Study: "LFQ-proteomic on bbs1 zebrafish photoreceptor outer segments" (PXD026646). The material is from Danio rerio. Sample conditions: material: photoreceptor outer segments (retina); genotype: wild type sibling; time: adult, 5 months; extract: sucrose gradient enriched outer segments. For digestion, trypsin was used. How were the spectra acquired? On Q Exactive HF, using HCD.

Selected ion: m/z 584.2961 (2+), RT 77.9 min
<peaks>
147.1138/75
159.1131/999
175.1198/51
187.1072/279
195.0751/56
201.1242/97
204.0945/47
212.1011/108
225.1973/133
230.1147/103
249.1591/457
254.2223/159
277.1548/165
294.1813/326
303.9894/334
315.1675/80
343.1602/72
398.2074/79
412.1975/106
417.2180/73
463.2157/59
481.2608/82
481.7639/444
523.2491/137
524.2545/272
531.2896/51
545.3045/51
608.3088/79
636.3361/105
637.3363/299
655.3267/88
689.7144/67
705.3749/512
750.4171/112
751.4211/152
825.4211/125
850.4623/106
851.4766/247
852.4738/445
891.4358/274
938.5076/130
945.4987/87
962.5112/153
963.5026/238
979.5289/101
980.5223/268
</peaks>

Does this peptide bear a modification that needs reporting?
No modification to report.

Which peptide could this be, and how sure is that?
YLADPWQFK
Est. probability: 0.98
Lower-ranked matches: none found

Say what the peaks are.
mz,ion
147.1138,y(1)
249.1591,a(2)
277.1548,b(2)
294.1813,y(2)
412.1975,int(PWQ)
463.2157,b(4)
608.3088,y(4)
705.3749,y(5)
891.4358,y(7)

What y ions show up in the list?
y1, y2, y4, y5 and y7.